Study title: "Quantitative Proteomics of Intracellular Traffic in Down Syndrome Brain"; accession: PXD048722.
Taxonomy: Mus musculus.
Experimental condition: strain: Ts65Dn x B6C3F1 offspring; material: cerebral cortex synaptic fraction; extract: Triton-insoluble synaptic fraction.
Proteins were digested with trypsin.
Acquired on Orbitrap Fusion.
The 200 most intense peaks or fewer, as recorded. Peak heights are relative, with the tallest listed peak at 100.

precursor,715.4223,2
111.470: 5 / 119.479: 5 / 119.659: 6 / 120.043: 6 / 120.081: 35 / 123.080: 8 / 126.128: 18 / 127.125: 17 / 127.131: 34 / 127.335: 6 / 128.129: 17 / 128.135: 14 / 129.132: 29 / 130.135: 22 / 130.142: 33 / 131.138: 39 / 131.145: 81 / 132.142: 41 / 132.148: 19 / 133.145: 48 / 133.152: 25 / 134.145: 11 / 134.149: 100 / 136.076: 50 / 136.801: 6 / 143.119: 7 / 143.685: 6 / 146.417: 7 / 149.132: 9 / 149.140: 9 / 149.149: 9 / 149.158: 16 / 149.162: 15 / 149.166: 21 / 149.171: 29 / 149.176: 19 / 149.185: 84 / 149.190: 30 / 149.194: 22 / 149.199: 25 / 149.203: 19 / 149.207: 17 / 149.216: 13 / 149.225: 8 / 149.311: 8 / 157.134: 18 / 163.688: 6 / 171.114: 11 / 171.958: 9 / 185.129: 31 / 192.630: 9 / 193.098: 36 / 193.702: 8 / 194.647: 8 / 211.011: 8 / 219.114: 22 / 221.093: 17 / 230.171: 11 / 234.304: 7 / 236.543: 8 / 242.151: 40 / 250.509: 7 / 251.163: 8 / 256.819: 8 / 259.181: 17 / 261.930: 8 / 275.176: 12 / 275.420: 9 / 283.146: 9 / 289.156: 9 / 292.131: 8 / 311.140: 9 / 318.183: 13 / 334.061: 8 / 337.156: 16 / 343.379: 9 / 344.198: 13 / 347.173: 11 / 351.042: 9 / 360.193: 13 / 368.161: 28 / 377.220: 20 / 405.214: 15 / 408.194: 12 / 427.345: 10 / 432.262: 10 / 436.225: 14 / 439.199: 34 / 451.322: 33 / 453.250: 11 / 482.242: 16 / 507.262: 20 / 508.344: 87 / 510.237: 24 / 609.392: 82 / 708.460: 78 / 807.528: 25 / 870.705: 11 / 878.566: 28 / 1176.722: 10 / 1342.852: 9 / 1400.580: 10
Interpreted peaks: 120.081 (Imm-F) | 126.128 (reporter ion) | 127.125 (reporter ion) | 127.131 (reporter ion) | 128.129 (reporter ion) | 128.135 (reporter ion) | 129.132 (reporter ion) | 130.135 (reporter ion) | 130.142 (reporter ion) | 131.138 (reporter ion) | 131.145 (reporter ion) | 132.142 (reporter ion) | 132.148 (reporter ion) | 133.145 (reporter ion) | 133.152 (reporter ion) | 134.145 (reporter ion) | 134.149 (reporter ion) | 136.076 (Imm-Y) | 157.134 (a2) | 185.129 (b2) | 242.151 (b3) | 318.183 (int. FAV) | 368.161 (int. GYF) | 377.220 (a4) | 405.214 (b4) | 439.199 (int. GYFA) | 451.322 (y1) | 508.344 (y2) | 609.392 (y3) | 708.460 (y4) | 807.528 (y5) | 878.566 (y6)
Top hit: ALGYFAVVTGK(+304.21)
Confidence: confident, 99%
Close rivals: none
Modified residues: a TMTpro tag on K11 | Elemental formula: C62[13C]7H109N13[15N]2O17 | Calculated monoisotopic mass: 1428.8301 Da | Precursor error: -0.1 ppm | Matched intensity: 56% | Bond coverage: 9 of 10 | Neutral mass: 1428.830 Da | Order not shown by the fragments: A1-L2